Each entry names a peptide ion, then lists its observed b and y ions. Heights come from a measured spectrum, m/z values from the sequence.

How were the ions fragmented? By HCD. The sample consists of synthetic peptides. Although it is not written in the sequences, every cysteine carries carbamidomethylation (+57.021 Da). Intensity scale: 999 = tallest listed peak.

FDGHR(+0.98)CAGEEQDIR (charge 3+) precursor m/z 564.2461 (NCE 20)
[175.12, 130] [y1]
[263.10, 140] [b2]
[266.15, 40] [y4 2+]
[288.20, 999] [y2]
[330.67, 60] [y5 2+]
[387.65, 40] [b6 2+]
[403.23, 280] [y3]
[423.17, 260] [b7 2+]
[451.68, 180] [b8 2+]
[457.18, 60] [b4]
[516.20, 420] [b9 2+]
[531.29, 500] [y4]
[539.24, 140] [y9 2+]
[580.72, 410] [b10 2+]
[644.75, 70] [b11 2+]
[660.33, 779] [y5]
[702.27, 729] [b12 2+]
[714.82, 420] [y12 2+]
[772.33, 350] [y13 2+]
[789.37, 240] [y6]
[845.34, 70] [b7]
[846.40, 490] [y7]
[917.43, 80] [y8]
[1031.40, 140] [b9]

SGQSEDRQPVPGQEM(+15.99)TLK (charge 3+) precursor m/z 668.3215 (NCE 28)
[145.06, 30] [b2]
[147.11, 10] [y1]
[273.12, 50] [b3]
[360.15, 20] [b4]
[444.69, 170] [b8 2+]
[460.23, 350] [y8 2+]
[493.22, 220] [b9 2+]
[508.28, 20] [y4]
[542.75, 150] [b10 2+]
[637.32, 10] [y5]
[700.37, 10] [y12 2+]
[757.89, 30] [y13 2+]
[760.32, 30] [b7]
[765.38, 10] [y6]
[822.40, 70] [y7]
[865.92, 130] [y15 2+]
[888.38, 310] [b8]
[919.46, 999] [y8]
[1084.50, 150] [b10]
[1115.58, 10] [y10]

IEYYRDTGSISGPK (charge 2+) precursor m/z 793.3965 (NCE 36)
[147.11, 240] [y1]
[243.13, 430] [b2]
[244.17, 999] [y2]
[301.19, 959] [y3]
[388.22, 889] [y4]
[406.20, 100] [b3]
[501.30, 70] [y5]
[588.34, 50] [y6]
[590.80, 50] [y11 2+]
[645.36, 100] [y7]
[671.82, 10] [b12 2+]
[672.33, 430] [y12 2+]
[725.36, 60] [b5]
[736.85, 180] [y13 2+]
[746.40, 210] [y8]
[840.39, 180] [b6]
[861.43, 160] [y9]
[941.44, 40] [b7]
[998.46, 90] [b8]
[1017.53, 40] [y10]
[1085.49, 410] [b9]
[1180.60, 80] [y11]
[1198.57, 220] [b10]
[1285.61, 240] [b11]
[1342.63, 519] [b12]
[1472.70, 20] [y13]